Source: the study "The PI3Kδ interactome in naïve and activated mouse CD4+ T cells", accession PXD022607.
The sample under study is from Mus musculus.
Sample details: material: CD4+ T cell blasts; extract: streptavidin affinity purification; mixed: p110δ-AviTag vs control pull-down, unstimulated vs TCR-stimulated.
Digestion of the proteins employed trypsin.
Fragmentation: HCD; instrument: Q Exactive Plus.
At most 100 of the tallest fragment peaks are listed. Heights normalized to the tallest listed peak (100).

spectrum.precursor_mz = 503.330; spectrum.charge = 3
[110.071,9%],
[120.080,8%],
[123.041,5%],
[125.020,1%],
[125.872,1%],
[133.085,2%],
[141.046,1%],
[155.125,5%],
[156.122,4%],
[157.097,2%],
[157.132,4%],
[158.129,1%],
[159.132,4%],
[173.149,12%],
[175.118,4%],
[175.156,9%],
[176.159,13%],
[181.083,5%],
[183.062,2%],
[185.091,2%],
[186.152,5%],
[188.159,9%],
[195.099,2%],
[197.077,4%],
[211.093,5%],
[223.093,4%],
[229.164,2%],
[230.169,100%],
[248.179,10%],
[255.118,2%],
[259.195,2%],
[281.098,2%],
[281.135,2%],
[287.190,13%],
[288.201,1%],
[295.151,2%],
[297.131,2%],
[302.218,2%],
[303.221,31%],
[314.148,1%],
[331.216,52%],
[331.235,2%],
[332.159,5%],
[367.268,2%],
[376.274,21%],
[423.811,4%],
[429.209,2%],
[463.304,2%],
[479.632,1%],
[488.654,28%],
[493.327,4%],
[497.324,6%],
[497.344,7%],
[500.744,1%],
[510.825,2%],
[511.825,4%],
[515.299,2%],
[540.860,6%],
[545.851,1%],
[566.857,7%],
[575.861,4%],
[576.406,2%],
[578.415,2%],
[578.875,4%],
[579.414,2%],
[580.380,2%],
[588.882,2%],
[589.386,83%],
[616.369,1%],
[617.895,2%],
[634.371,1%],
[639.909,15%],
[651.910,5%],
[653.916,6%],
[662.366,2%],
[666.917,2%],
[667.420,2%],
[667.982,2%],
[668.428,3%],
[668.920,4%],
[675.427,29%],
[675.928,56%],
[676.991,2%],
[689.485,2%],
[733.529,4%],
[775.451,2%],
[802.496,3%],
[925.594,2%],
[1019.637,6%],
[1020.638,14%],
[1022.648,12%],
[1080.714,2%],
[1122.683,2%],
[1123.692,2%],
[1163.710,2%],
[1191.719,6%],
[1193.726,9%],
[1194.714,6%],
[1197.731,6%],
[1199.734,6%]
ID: [TMT6plex]-TPSFLK[TMT6plex]K[TMT6plex] (99%)
Elemental formula: C63[13C]12H125N12[15N]3O16 | Monoisotopic mass: 1506.9742 Da | Share of listed intensity explained: 46% | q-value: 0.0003 | Neutral mass: 1506.968 Da | Stretches of unproven order: none
Marked peaks: 376.27 [y1], 733.53 [y2], 367.27 [y2++], 423.81 [y3++], 497.34 [y4++], 1080.71 [y5], 540.86 [y5++], 589.39 [y6++], 331.22 [b1], 515.30 [b3], 662.37 [b4], 775.45 [b5], 566.86 [b6++], 580.38 [y6-H2O++], 303.22 [a1], 634.37 [a4], 497.32 [precursor-H2O+++], 314.15 [PSF-H2O internal], 332.16 [PSF internal], 802.50 [PSFLK[TMT6plex] internal], 120.08 [imm. F], 230.17 [whole tag]